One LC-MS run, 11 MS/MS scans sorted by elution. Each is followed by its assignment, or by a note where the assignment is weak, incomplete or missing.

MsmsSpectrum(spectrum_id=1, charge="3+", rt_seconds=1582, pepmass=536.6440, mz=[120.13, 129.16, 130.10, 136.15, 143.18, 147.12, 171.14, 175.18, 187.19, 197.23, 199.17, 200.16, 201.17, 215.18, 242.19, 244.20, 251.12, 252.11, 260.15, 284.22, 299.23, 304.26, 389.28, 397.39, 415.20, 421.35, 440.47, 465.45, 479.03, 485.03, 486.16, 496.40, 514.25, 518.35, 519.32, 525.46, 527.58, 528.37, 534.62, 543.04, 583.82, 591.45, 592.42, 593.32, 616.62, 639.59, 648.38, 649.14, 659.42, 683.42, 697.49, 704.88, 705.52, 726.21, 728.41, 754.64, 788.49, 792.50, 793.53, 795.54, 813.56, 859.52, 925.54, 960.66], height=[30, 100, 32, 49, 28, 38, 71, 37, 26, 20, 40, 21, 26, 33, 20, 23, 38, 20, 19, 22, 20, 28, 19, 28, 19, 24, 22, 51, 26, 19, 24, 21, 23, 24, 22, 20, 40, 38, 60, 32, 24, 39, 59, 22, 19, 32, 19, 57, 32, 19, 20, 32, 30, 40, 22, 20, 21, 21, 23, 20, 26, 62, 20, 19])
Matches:
  VVIEKNEGIEVHKL selected as M+1, 99%
Matched intensity: 18%
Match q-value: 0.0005
Species: Exaiptasia diaphana
Order not fixed by the main ion series: K5-N6, G8-E10, K13-L14
Ions assigned: 171.14 is a2, 199.17 is b2, 704.88 is y12++, 397.39 is y3, 583.82 is y10++, 284.22 is a3, 496.40 is y4, 795.54 is y7, 754.64 is y13++, 242.19 is y2-H2O, 648.38 is y11++, 260.15 is y2, 683.42 is b6

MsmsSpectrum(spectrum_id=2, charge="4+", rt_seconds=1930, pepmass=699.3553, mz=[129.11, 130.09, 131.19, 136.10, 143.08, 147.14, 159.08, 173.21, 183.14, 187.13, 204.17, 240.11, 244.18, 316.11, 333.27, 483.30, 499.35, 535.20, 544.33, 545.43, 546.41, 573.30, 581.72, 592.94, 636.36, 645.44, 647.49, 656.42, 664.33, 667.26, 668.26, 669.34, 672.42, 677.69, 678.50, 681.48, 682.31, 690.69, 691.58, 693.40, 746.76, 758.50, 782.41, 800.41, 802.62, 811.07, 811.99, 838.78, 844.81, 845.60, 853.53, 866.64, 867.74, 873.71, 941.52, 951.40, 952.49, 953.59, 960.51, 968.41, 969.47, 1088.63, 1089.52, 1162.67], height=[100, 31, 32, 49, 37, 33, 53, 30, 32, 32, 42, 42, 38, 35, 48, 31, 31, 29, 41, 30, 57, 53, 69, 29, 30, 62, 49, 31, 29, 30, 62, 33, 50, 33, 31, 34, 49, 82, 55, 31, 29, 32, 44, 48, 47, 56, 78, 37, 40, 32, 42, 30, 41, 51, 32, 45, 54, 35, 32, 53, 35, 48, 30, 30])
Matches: no peptide assigned

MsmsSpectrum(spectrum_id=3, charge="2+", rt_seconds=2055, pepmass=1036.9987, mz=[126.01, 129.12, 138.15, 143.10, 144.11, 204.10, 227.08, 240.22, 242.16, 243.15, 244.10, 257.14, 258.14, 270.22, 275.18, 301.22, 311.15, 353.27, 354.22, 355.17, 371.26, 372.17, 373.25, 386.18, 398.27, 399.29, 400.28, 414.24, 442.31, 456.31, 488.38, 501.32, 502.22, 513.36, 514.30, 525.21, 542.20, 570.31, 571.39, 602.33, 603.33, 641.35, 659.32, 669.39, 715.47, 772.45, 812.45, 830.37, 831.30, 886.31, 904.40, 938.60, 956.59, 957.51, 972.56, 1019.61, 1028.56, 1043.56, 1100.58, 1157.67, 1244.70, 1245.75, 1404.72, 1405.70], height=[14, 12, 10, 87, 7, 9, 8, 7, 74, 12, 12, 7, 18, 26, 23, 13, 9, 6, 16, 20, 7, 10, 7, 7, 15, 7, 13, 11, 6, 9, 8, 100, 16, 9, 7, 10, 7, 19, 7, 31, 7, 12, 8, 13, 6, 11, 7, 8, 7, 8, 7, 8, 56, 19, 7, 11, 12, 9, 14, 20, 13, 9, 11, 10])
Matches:
  [+57.0215]-IVQDGVC[+57.0215]SGGSPSGLTPEQK, 70%
  other, 30%
Ions assigned: 501.32 is y4, 143.10 is a1, 242.16 is a2, 956.59 is y9, 602.33 is y5, 270.22 is b2, 275.18 is y2, 1157.67 is y12, 957.51 is y9 M+1, 570.31 is b5, 258.14 is y2-NH3, 502.22 is y4 M+1, 398.27 is b3, 1100.58 is y11, 1244.70 is y13, 669.39 is b6, 641.35 is a6, 129.12 is y1-H2O, 772.45 is y7, 1404.72 is y14, 1405.70 is y14 M+1, 1245.75 is y13 M+1, 1043.56 is y10, 513.36 is b4, 938.60 is y9-H2O, 257.14 is y2-H2O, 603.33 is y5 M+1, 386.18 is y3-H2O, 571.39 is b5 M+1, 812.45 is b7-NH3, 715.47 is y6

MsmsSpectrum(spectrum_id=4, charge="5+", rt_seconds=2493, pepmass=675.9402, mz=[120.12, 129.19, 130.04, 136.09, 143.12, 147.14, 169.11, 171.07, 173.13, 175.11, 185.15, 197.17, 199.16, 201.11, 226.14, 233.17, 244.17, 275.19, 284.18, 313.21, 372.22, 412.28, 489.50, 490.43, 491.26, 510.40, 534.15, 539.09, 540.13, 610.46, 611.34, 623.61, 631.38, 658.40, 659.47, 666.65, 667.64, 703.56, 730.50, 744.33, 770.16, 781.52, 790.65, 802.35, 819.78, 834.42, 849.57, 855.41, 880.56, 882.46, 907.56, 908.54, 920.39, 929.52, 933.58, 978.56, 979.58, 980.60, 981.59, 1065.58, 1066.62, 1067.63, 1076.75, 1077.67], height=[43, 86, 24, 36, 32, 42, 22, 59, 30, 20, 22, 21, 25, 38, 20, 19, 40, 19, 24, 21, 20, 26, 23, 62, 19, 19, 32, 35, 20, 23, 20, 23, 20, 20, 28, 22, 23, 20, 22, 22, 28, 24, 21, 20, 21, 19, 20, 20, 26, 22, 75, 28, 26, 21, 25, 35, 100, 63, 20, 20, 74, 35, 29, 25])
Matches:
  VPTNPDKTDYKYSASEGDDSKPVELILHGAK selected as M+1, 90%
Matched intensity: 33%
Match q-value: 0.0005
Species: Exaiptasia diaphana
Order not fixed by the main ion series: V1-P2, T3-S13, A14-S15, E16-K21, E24-H28, G29-A30
Ions assigned: 979.58 is y9, 129.19 is y1-H2O, 980.60 is y9 M+1, 490.43 is y9++, 147.14 is y1, 201.11 is y2-NH3, 136.09 is immonium Y, 539.09 is y10++, 1076.75 is y10, 412.28 is y4 or b4, 880.56 is y8, 933.58 is y18++, 169.11 is a2, 197.17 is b2, 275.19 is y3, 834.42 is b15++

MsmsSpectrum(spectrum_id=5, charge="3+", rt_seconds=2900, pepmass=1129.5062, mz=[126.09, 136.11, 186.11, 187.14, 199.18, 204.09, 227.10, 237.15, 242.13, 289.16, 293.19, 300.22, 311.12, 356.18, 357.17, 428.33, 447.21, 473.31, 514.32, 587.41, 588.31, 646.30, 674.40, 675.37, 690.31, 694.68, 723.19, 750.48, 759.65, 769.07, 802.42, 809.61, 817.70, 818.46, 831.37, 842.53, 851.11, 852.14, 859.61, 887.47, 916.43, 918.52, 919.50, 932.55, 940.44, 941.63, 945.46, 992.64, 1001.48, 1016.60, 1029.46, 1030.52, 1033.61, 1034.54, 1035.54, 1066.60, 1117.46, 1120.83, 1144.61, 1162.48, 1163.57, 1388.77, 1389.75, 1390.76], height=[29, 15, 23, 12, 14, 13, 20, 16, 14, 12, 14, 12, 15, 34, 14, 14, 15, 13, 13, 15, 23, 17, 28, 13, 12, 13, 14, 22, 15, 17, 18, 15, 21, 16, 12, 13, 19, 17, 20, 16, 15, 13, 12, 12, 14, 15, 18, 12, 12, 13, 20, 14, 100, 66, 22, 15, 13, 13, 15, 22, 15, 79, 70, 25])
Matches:
  ADIQC[+57.0215]KDNGDGSC[+57.0215]NVTYVPEEPGEYNINVK selected as M+1, 98%
Matched intensity: 44%
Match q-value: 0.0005
Species: Exaiptasia diaphana
Order not fixed by the main ion series: A1-I3, K6-D7, G9-D10, G11-V18, P19-E20, P22-E24, N26-K30
Ions assigned: 1033.61 is y9, 1388.77 is y12, 1389.75 is y12 M+1, 1034.54 is y9 M+1, 588.31 is b5, 750.48 is y6, 1162.48 is y10, 859.61 is b16-H2O++, 945.46 is b8, 587.41 is y5, 1163.57 is y10 M+1, 1144.61 is y10-H2O, 136.11 is immonium Y, 428.33 is b4, 1016.60 is y9-NH3, 473.31 is y4 or b8++, 918.52 is y8-H2O, 1117.46 is b10, 831.37 is b7, 300.22 is b3

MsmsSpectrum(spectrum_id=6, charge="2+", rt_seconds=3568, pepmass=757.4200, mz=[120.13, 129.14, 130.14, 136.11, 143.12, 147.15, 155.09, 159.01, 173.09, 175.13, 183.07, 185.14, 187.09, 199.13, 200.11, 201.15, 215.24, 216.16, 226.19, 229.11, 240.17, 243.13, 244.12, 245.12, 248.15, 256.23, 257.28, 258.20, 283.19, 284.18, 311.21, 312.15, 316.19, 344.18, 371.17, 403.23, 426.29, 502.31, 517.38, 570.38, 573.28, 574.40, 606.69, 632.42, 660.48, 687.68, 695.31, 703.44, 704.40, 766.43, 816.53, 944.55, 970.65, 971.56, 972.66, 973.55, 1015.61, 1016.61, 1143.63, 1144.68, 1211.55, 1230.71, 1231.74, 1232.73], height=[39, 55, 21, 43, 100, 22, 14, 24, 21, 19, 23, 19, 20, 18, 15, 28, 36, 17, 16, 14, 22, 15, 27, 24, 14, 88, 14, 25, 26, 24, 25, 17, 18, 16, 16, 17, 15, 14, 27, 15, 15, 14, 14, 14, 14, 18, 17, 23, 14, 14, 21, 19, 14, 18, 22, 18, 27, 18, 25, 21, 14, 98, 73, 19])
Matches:
  [+57.0215]-IISGAAQLADALGTR, 70%
  other, 30%
Ions assigned: 143.12 is a1, 1230.71 is y13, 256.23 is a2, 1231.74 is y13 M+1, 1015.61 is y10, 517.38 is y5, 1143.63 is y12, 258.20 is y2-H2O, 703.44 is y7, 816.53 is y8, 1144.68 is y12 M+1, 175.13 is y1, 944.55 is y9, 1016.61 is y10 M+1, 316.19 is y3-NH3, 371.17 is b3, 570.38 is b6, 632.42 is y6, 704.40 is y7 M+1

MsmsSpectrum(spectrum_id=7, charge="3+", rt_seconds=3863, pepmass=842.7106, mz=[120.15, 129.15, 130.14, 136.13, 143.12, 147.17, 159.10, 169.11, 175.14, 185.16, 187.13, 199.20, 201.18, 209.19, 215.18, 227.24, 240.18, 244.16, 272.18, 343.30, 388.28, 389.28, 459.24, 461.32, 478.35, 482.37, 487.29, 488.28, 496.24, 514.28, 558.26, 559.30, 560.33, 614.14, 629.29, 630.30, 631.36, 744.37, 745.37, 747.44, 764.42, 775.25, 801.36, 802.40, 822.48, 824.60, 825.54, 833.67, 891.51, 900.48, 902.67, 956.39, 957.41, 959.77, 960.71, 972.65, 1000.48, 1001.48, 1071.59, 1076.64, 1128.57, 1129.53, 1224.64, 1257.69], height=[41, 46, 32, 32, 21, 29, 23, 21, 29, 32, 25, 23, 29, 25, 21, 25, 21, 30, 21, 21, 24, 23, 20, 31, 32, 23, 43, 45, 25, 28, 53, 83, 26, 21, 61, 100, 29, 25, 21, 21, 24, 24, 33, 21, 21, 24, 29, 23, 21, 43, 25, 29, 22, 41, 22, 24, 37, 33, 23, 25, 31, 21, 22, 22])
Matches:
  AHPAFNTTC[+57.0215]PATEDIVD[+57.0215]FFC[+57.0215]R, 45%
  AHPAFNTTC[+57.0215]PATE[+57.0215]DIVDFFC[+57.0215]R, 15%
  AHPAFNTTC[+57.0215]PATED[+57.0215]IVDFFC[+57.0215]R, 15%
  other, 25%
The fragments leave the site open.
Ions assigned (top candidate): 629.29 is y4, 900.48 is y6, 120.15 is immonium F, 1000.48 is b9, 801.36 is y5, 1128.57 is y8, 175.14 is y1, 209.19 is b2, 482.37 is y3, 1257.69 is y9, 802.40 is y5 M+1, 1129.53 is y8 M+1, 822.48 is b8-H2O

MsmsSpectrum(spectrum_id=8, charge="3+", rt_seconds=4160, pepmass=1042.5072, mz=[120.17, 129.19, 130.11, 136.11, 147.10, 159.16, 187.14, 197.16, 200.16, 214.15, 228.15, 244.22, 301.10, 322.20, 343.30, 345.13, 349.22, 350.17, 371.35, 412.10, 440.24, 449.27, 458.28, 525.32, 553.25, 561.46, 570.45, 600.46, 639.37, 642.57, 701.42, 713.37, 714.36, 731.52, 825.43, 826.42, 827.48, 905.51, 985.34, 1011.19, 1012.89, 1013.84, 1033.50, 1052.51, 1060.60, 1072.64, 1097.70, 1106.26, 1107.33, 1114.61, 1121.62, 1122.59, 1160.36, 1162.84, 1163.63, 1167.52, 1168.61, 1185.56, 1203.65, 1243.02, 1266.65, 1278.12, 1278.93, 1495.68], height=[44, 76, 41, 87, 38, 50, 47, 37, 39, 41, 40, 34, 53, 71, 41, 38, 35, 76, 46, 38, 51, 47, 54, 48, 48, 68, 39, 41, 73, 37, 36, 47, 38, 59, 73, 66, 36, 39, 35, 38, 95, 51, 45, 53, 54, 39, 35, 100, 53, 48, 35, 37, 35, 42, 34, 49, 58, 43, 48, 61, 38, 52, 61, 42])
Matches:
  GVGENIAC[+57.0215]LWGSDVTGNKVTQIWYEEAK selected as M+1, 90%
Matched intensity: 32%
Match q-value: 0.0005
Species: Exaiptasia diaphana
Order not fixed by the main ion series: G1-G3, N5-I6, G11-K18, T20-I22, Y24-A27
Ions assigned: 1106.26 is y19++, 1012.89 is y18++, 136.11 is immonium Y, 129.19 is a2 or y1-H2O, 639.37 is y5, 825.43 is y6, 1243.02 is y21++, 1278.12 is y22++, 159.16 is immonium W, 1167.52 is y9, 1162.84 is y20++, 214.15 is b3, 343.30 is b4, 200.16 is y2-H2O, 570.45 is b6, 1266.65 is y10, 147.10 is y1

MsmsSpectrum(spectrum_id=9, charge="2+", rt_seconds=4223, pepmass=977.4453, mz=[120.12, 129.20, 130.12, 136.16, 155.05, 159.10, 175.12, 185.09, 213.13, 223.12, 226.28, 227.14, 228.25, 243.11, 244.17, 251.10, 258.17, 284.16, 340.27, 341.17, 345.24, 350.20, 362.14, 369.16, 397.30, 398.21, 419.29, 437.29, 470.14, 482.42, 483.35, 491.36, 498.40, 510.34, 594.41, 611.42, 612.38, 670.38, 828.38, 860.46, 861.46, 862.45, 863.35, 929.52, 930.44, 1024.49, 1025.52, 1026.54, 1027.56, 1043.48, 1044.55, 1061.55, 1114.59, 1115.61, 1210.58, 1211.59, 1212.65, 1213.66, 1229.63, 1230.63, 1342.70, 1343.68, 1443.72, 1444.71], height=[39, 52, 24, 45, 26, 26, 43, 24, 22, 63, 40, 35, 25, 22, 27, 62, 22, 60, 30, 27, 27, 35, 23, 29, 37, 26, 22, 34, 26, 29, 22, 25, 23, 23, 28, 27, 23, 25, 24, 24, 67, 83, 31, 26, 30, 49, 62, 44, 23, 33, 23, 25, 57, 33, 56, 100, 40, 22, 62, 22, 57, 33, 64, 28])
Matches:
  SYVFDLDANTFEDYVR, 99%
Error: -1.6 ppm
Matched intensity: 36%
Species: Exaiptasia diaphana
Peptide ends: one end was not made by the enzyme
Order not fixed by the main ion series: S1-Y2, F4-D5, F11-D13, Y14-V15
Ions assigned: 223.12 is a2, 251.10 is b2, 1025.52 is b9, 1229.63 is y10, 1114.59 is y9, 1342.70 is y11, 136.16 is immonium Y, 1026.54 is b9 M+1, 175.12 is y1, 120.12 is immonium F, 350.20 is b3, 437.29 is y3, 1115.61 is y9 M+1, 1343.68 is y11 M+1, 1043.48 is y8, 594.41 is b5-H2O, 929.52 is y7, 828.38 is y6, 1044.55 is y8 M+1, 1230.63 is y10 M+1, 419.29 is y3-H2O

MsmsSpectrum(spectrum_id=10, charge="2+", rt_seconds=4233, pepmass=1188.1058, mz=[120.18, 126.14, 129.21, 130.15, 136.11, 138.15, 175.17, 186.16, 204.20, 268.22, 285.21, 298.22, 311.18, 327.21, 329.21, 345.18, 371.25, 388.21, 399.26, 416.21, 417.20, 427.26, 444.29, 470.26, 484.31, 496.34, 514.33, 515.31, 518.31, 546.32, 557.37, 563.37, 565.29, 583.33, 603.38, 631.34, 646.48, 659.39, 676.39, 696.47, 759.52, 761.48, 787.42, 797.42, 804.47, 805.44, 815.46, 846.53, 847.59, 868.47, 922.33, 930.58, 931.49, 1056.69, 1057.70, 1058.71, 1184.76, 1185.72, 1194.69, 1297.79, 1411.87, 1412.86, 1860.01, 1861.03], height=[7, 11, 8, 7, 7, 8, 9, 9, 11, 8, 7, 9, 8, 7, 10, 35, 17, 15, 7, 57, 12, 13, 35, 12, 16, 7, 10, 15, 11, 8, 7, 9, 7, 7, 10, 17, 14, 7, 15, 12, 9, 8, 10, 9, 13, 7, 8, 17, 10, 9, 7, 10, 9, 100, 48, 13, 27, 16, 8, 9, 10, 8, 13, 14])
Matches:
  DDNAVPSTYNLQPISIQFPVR selected as M+1, 99%
Matched intensity: 57%
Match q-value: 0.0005
Species: Exaiptasia diaphana
Order not fixed by the main ion series: D1-N3, P6-Y9, P13-I14, P19-V20
Ions assigned: 1056.69 is y9, 416.21 is b4, 1057.70 is y9 M+1, 345.18 is b3, 1184.76 is y10, 371.25 is y3, 846.53 is y7, 1185.72 is y10 M+1, 388.21 is a4, 515.31 is b5, 646.48 is y5, 1861.03 is y16 M+1, 1860.01 is y16, 417.20 is b4 M+1, 518.31 is y4, 930.58 is y16++, 1411.87 is y12, 847.59 is y7 M+1, 759.52 is y6, 1297.79 is y11, 175.17 is y1, 1412.86 is y12 M+1, 399.26 is b4-NH3, 120.18 is immonium F, 327.21 is b3-H2O, 136.11 is immonium Y

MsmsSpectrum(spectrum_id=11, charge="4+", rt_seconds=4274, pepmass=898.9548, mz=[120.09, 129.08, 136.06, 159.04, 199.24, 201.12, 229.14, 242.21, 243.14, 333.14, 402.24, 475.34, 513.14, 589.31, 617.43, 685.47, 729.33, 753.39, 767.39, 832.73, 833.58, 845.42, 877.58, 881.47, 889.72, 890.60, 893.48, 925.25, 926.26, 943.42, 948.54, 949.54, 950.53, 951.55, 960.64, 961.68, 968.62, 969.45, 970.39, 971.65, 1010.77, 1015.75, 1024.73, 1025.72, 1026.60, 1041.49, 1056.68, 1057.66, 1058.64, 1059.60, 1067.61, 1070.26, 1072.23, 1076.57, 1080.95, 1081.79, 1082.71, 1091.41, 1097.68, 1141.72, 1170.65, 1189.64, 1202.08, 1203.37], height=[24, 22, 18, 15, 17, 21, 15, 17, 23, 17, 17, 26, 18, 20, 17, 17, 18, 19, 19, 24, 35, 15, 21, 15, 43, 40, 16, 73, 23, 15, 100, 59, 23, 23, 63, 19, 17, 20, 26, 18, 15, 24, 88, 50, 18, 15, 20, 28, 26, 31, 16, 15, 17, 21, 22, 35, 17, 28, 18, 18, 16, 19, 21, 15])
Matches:
  EVEEHEPTRQTVNDLAAQIIEIQPFDLDSVR selected as M+1, 90%
Matched intensity: 38%
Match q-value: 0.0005
Species: Exaiptasia diaphana
Order not fixed by the main ion series: E1-V2, E3-E6, P7-L15, I20-E21, P24-D26, L27-R31
Ions assigned: 948.54 is y8, 1024.73 is b18++, 925.25 is b16++, 960.64 is b17++, 949.54 is y8 M+1, 889.72 is b15++, 120.09 is immonium F, 951.55 is b8 or b17-H2O++, 1080.95 is b19++, 1202.08 is b21++, 1076.57 is y9, 201.12 is a2, 589.31 is y5, 1189.64 is y10, 753.39 is b6, 229.14 is b2

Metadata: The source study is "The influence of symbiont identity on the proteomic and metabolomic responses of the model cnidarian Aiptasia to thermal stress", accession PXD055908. Derived from Exaiptasia diaphana. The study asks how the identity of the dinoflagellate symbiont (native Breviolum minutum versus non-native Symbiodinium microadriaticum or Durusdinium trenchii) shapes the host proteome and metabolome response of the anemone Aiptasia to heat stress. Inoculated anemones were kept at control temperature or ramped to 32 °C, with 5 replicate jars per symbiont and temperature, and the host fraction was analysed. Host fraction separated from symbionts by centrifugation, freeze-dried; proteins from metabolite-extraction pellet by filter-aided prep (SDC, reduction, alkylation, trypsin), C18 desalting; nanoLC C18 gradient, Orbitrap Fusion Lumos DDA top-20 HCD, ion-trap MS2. Experimental condition: material: host tissue fraction (symbionts removed). Protein digestion was performed with trypsin. The peptide ions were fragmented by HCD; the mass spectrometer was Orbitrap Fusion Lumos. Expect fragment mass errors of up to 0.5 m/z.